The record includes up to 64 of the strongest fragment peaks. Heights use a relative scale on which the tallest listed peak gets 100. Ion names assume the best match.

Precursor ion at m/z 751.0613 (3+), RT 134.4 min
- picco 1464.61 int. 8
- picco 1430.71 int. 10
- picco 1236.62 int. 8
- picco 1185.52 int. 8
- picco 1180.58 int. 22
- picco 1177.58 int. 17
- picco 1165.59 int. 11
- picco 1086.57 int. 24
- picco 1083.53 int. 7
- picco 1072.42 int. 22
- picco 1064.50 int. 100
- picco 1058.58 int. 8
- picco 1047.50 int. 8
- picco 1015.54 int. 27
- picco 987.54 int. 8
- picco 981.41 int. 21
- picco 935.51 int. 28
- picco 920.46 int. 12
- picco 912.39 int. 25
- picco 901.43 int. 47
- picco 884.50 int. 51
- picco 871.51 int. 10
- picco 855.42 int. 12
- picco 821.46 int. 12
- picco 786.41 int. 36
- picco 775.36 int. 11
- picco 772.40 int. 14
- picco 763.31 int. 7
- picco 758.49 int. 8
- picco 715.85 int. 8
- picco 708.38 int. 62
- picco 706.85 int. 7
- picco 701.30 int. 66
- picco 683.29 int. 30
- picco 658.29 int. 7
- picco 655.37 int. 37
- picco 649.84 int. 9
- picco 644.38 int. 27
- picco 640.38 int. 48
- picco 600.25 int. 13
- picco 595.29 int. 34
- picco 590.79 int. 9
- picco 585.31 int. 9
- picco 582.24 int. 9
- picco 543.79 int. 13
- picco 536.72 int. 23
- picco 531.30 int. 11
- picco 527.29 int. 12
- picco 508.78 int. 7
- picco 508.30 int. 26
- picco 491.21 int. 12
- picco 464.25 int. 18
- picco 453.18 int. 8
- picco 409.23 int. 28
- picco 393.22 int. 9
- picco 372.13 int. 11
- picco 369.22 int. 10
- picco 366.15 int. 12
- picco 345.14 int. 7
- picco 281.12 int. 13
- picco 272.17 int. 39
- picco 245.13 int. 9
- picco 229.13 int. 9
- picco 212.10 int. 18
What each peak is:
y(3): 393.22
y(4): 464.25
y(5): 595.29
y(6): 708.38
y(7): 821.46
y(8): 935.51
y(10): 1165.59
y(11): 1236.62
b(4): 527.29
b(5): 640.38
b(6)^2: 369.22
b(7): 884.50
b(8): 1015.54
b(9): 1086.57
b(9)^2: 543.79
b(12): 1430.71
b(12)^2: 715.85
b(13)^2: 772.40
y(5)-64: 531.30
y(6)-64: 644.38
y(8)-64: 871.51
b(10)-18^2: 585.31
b(11)-18^2: 649.84
b(12)-18^2: 706.85
a(8): 987.54
a(9): 1058.58
internal TEN: 345.14
Peptide: IRQELPFMATENIIMAM[Oxidation]VK, 0.98
Modified residues: oxidation on M17
Chemical formula: C99H167N25O28S3
Calculated monoisotopic mass: 2250.1575 Da
Share of listed intensity explained: 40%
Bonds covered: 12 of 18
Protein: Adenylosuccinate lyase (ADSL, P30566)
Protein's organism: Homo sapiens
Measured neutral mass: 2250.162 Da

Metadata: The biological source of the sample is Homo sapiens. Sample conditions: run type: fraction series; material: cell lysate tryptic digest; method: 2D SCX-RP UHPLC-MS/MS, long gradients; fraction: SCX 100 mM salt step. Protease used: trypsin. Tandem mass spectra were obtained by HCD.